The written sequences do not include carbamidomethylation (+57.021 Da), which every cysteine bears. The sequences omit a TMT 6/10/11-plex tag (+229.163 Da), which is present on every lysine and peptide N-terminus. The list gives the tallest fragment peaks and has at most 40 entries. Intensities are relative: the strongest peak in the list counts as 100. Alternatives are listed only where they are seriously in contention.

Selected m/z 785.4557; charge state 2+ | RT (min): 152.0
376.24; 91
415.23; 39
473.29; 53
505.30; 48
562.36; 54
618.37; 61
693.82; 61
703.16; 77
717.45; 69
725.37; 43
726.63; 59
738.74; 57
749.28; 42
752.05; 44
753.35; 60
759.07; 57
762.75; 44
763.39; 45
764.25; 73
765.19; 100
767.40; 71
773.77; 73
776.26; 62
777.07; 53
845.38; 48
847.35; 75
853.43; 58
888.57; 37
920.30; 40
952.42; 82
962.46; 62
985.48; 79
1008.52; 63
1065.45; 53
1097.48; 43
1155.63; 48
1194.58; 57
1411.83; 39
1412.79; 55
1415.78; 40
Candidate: NAFYQVIEK
Probability correct: 0.99
PTMs: only the fixed ones | Monoisotopic mass: 1568.8968 Da | Mass error: +0.0 ppm | Backbone bonds with an ion: 7 of 8
Peaks accounted for: y1 376.24; b6 952.42; y4 717.45; y6 1008.52; precursor-H2O++ 776.26; y3 618.37; b5 853.43; b8 1194.58; b3 562.36; y2 505.30; y5 845.38; y7 1155.63; b4 725.37; b2 415.23

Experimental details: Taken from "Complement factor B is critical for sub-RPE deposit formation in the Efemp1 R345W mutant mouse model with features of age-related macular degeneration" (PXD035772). The specimen is from Mus musculus. The digestion used trypsin. MS/MS on Orbitrap Fusion Lumos, fragmentation by CID. MS2 resolution: low (0.5 m/z tolerance).